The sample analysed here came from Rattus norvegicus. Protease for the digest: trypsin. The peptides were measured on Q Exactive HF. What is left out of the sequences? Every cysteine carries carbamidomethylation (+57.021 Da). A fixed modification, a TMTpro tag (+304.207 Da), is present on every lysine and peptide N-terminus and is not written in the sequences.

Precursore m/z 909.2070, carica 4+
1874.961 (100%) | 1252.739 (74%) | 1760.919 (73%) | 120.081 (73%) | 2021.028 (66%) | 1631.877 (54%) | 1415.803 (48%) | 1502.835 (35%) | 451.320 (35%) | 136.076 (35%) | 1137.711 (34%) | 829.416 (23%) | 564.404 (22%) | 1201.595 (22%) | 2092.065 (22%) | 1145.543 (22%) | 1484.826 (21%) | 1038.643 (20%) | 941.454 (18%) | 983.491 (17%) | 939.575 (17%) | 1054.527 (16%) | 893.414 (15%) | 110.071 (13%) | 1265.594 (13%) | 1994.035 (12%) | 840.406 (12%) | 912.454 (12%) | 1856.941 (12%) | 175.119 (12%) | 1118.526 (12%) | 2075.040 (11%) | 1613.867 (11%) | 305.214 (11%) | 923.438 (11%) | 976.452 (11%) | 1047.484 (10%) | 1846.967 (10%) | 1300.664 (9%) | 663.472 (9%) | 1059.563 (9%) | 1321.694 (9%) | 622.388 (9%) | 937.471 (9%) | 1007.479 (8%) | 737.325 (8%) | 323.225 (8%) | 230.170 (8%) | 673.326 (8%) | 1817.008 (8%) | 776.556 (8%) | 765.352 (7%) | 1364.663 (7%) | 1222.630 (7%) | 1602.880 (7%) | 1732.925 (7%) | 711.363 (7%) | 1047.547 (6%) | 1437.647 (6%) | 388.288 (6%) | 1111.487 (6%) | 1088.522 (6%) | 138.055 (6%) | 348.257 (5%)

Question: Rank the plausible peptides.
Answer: SKDVVDYSEENFAIVFAAM(+15.99)GVNM(+15.99)ETAR 0.99

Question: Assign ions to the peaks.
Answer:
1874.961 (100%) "b11" | 1252.739 (74%) "b6" | 1760.919 (73%) "b10" | 120.081 (73%) "imm F" | 2021.028 (66%) "?" | 1631.877 (54%) "b9" | 1415.803 (48%) "b7" | 1502.835 (35%) "b8" | 451.320 (35%) "?" | 136.076 (35%) "imm Y" | 1137.711 (34%) "b5" | 829.416 (23%) "y8-CH4SO" | 564.404 (22%) "?" | 1201.595 (22%) "?" | 2092.065 (22%) "?" | 1145.543 (22%) "?" | 1484.826 (21%) "b8-H2O" | 1038.643 (20%) "b4" | 941.454 (18%) "?" | 983.491 (17%) "?" | 939.575 (17%) "b3" | 1054.527 (16%) "?" | 893.414 (15%) "y8" | 110.071 (13%) "?" | 1265.594 (13%) "y12-CH4SO" | 1994.035 (12%) "?" | 840.406 (12%) "?" | 912.454 (12%) "?" | 1856.941 (12%) "b11-H2O" | 175.119 (12%) "y1" | 1118.526 (12%) "y11-CH4SO" | 2075.040 (11%) "b13-H2O" | 1613.867 (11%) "b9-H2O" | 305.214 (11%) "tag ion" | 923.438 (11%) "?" | 976.452 (11%) "y9-CH4SO" | 1047.484 (10%) "y10-CH4SO" | 1846.967 (10%) "a11" | 1300.664 (9%) "?" | 663.472 (9%) "?" | 1059.563 (9%) "?" | 1321.694 (9%) "?" | 622.388 (9%) "?" | 937.471 (9%) "?" | 1007.479 (8%) "?" | 737.325 (8%) "y6" | 323.225 (8%) "?" | 230.170 (8%) "?" | 673.326 (8%) "y6-CH4SO" | 1817.008 (8%) "?" | 776.556 (8%) "?" | 765.352 (7%) "?" | 1364.663 (7%) "y13-CH4SO" | 1222.630 (7%) "?" | 1602.880 (7%) "?" | 1732.925 (7%) "a10" | 711.363 (7%) "?" | 1047.547 (6%) "?" | 1437.647 (6%) "?" | 388.288 (6%) "?" | 1111.487 (6%) "y10" | 1088.522 (6%) "?" | 138.055 (6%) "?" | 348.257 (5%) "?"

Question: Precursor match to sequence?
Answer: Calculation gives m/z 909.2070, hence an error of 0.0 ppm.

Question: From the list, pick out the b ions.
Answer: b3, b4, b5, b6, b7, b8, b9, b10 and b11.

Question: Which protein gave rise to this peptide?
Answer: V-type proton ATPase subunit B, brain isoform (Atp6v1b2, P62815), residues 216 to 242.